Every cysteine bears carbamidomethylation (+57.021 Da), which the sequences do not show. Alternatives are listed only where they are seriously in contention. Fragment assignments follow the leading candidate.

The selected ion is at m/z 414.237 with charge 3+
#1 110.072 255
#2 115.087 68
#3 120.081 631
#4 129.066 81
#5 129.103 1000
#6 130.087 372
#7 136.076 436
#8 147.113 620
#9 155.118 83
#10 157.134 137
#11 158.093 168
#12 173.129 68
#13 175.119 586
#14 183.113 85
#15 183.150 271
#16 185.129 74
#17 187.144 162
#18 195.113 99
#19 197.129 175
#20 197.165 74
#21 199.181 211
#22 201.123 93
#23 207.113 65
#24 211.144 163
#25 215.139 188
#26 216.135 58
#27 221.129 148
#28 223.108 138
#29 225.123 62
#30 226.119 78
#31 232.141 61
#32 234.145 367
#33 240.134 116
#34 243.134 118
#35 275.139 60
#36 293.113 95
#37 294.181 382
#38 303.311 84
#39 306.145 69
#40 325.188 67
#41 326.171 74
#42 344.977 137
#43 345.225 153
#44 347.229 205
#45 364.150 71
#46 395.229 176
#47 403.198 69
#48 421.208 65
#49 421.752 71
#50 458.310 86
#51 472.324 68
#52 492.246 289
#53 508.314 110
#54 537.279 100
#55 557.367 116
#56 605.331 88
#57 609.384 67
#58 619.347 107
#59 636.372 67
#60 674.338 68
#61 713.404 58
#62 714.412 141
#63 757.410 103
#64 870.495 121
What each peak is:
129.103: y1-H2O
120.081: imm(F)
147.113: y1
136.076: imm(Y)
294.181: y2
130.087: y1-NH3
492.246: b4
395.229: y3
508.314: y4
619.347: y5-NH3
605.331: b5
364.150: int(YEA)
403.198: b3-H2O
636.372: y5
421.208: b3
275.139: b2-NH3
Best candidate: KYEAIQLTFK
Match probability: 0.99
Elemental formula: C59H93N13O16
Monoisotopic mass: 1239.6863 Da
Matched intensity: 43%
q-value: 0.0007
Observed mass: 1239.689 Da
Residues the ladder does not order: K1-E3

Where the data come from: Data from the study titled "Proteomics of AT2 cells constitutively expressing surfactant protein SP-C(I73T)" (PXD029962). The analysed material came from Mus musculus. Proteomic comparison of isolated lung alveolar type 2 cells from postnatal day 21 mice. Mice carry the surfactant protein C I73T knock-in mutation, with or without AT2-specific Emc3 deletion, and are compared with controls. The aim is to see how Emc3 loss changes the proteome altered by the mutation. Proteins were subjected to digestion with trypsin. Fragmentation: HCD; instrument: Q Exactive HF.